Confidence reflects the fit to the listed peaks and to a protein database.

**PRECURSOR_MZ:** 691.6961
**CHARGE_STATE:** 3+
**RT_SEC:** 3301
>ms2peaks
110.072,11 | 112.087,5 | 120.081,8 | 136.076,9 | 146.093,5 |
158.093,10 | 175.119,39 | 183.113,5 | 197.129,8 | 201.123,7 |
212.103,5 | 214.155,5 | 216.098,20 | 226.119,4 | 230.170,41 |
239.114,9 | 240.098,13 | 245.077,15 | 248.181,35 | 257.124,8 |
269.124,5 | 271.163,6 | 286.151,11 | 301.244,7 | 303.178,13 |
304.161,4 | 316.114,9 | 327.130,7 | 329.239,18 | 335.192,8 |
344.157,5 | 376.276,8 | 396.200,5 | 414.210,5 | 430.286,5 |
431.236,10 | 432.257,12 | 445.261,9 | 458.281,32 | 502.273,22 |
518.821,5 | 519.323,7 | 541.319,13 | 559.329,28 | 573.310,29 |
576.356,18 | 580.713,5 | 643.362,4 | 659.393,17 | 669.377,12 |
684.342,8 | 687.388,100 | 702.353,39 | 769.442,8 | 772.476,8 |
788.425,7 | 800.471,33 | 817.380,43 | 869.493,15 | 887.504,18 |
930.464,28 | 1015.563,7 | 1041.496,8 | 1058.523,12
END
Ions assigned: 112.087 Imm-R-NH3, 158.093 y1-NH3, 175.119 y1, 183.113 int(LS-H2O), 201.123 int(LS), 216.098 int(SQ), 230.170 tag ion, 245.077 int(DE), 257.124 int(QQ), 286.151 y2-NH3, 301.244 a1, 303.178 y2, 316.114 int(DEA), 329.239 b1, 344.157 int(SQQ), 414.210 y3-NH3, 430.286 a2, 431.236 y3, 458.281 b2, 502.273 y4, 541.319 b3-H2O, 559.329 b3, 573.310 y5, 659.393 a4, 669.377 b4-H2O, 684.342 y6-H2O, 687.388 b4, 702.353 y6, 772.476 a5, 800.471 b5, 817.380 y7, 869.493 b6-H2O, 887.504 b6, 930.464 y8, 1015.563 b7, 1041.496 y9-NH3, 1058.523 y9
Putative peptide: [+229.1629]-VETQLSQQLDEAAQQR
Est. probability: 0.99
Modifications: a TMT 6/10/11-plex tag on the N-terminus
Explained intensity: 75%
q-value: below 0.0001
Protein: ATP synthase subunit b (atpF, Q31RF3)
Stretches of unproven order: none

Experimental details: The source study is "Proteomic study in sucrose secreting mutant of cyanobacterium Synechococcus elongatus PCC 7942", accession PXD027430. Source species: Synechococcus elongatus PCC 7942 = FACHB-805. Recorded for this sample: strain: PCC 7942. The protease used was trypsin. Acquisition was done on Q Exactive HF.